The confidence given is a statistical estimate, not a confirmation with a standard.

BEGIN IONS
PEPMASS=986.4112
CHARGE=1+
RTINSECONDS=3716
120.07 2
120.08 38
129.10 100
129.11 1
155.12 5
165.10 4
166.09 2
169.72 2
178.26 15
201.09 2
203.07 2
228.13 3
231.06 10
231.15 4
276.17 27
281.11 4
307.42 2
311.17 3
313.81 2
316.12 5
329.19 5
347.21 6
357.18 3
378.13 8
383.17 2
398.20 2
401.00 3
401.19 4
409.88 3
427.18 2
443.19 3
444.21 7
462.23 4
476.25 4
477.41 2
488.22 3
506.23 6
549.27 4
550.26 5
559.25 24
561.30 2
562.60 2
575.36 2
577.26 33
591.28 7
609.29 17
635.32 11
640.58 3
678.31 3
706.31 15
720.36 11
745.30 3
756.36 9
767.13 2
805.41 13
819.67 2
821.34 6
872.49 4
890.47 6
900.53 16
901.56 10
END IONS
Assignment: DDFKAEDF - 0.99
Modified residues: none | Calculated monoisotopic mass: 985.4029 Da | Intensity explained: 42% | Protein match: Thymidylate synthase (TYMS, P04818) | Protein positions: 289-296 | Protein's organism: Homo sapiens | Precursor neutral mass: 985.404 Da
Fragment annotation: [(166.09, "y(1)+"), (281.11, "y(2)+"), (609.29, "y(5)+"), (756.36, "y(6)+"), (231.06, "b(2)+"), (378.13, "b(3)+"), (506.23, "b(4)+"), (577.26, "b(5)+"), (706.31, "b(6)+"), (821.34, "b(7)+"), (591.28, "y(5)-H2O+"), (488.22, "b(4)-H2O+"), (559.25, "b(5)-H2O+"), (203.07, "a(2)+"), (549.27, "a(5)+"), (678.31, "a(6)+"), (316.12, "internal AED"), (347.21, "internal FKA"), (444.21, "internal KAED"), (476.25, "internal FKAE"), (120.08, "immonium F")]

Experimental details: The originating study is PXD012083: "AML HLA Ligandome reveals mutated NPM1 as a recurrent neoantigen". Sample from Homo sapiens. Experimental condition: clinical group: acute myeloid leukemia; extract: HLA-bound peptides (immunoprecipitation). The peptides under study were measured in the absence of a protease digestion step. Precursor fragmentation: HCD.